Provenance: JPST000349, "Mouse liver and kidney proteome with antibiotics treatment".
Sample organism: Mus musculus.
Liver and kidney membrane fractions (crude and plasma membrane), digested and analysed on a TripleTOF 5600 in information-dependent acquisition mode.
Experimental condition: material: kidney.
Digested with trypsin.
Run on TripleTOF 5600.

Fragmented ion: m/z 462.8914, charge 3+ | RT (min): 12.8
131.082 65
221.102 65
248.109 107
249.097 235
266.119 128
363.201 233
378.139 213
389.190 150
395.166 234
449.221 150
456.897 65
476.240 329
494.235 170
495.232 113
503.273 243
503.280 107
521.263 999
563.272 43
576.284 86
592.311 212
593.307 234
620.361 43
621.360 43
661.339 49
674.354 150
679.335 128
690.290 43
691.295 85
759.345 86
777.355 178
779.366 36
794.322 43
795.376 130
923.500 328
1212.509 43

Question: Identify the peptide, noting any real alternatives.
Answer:
- QHEVVDSAGTSTR - secure, 99%

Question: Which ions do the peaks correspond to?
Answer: 363.201 -> y3 +STR; 521.263 -> y5 +GT; 592.311 -> y6 +A; 679.335 -> y7 +S; 395.166 -> b3 +QHE; 494.235 -> b4 +V; 593.307 -> b5 +V; 795.376 -> b7 +DS; 661.339 -> y7-H2O; 249.097 -> b2-NH3; 378.139 -> b3-NH3; 576.284 -> b5-NH3; 691.295 -> b6-NH3; 777.355 -> b7-H2O; 456.897 -> p-H2O+++

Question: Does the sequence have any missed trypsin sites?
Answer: The peptide contains none.